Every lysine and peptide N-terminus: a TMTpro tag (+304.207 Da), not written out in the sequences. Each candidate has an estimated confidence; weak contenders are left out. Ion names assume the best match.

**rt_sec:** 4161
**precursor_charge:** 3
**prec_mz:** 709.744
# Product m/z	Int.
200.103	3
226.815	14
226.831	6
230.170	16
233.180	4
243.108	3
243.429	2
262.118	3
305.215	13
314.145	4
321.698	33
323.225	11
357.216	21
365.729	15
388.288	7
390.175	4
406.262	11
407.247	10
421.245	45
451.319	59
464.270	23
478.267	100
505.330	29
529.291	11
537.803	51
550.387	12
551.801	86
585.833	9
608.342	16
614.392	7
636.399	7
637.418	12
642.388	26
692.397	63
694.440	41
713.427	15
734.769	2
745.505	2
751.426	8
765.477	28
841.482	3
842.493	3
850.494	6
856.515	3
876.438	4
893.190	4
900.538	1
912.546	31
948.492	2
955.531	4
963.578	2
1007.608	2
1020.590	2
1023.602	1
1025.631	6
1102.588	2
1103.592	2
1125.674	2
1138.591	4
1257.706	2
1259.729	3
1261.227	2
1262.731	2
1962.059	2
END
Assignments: 200.103 internal-AQ, 243.108 internal-QN, 262.118 internal-NF, 305.215 tag ion, 314.145 internal-AQN, 321.698 b3++, 357.216 b4++, 390.175 internal-QNF, 406.262 b1+, 421.245 b5++, 451.319 y1+, 478.267 b6++, 505.330 b2+, 550.387 y2+, 551.801 b7++, 608.342 b8++, 614.392 a3+, 637.418 y3+, 642.388 b3+, 694.440 y4+, 713.427 b4+, 765.477 y5+, 841.482 b5+, 912.546 y6+, 955.531 b6+, 1025.631 y7+, 1102.588 b7+, 1103.592 b7+ iso1
Plausible peptides:
1. TVHAQNFIFAGSVK | confident, 99%
Chemical formula: C86[13C]14H157N21[15N]4O25
Calculated monoisotopic mass: 2126.2134 Da
Intensity explained: 67%
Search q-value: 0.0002
Protein: FAD dependent oxidoreductase domain-containing protein (Bd3778, Q6MGY8)
Position in protein: 171-184
Organism: Bdellovibrio bacteriovorus
Residues the ladder does not order: none

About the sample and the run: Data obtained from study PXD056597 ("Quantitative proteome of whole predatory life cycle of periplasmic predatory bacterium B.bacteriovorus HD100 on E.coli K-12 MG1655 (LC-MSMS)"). Species: Bdellovibrio bacteriovorus HD100. Experimental condition: strain: HD100 and K-12 MG1655; material: cell pellet; genotype: wild type; medium: Ca/HEPES buffer. Enzyme: trypsin. For these measurements the instrument was Orbitrap Fusion Lumos.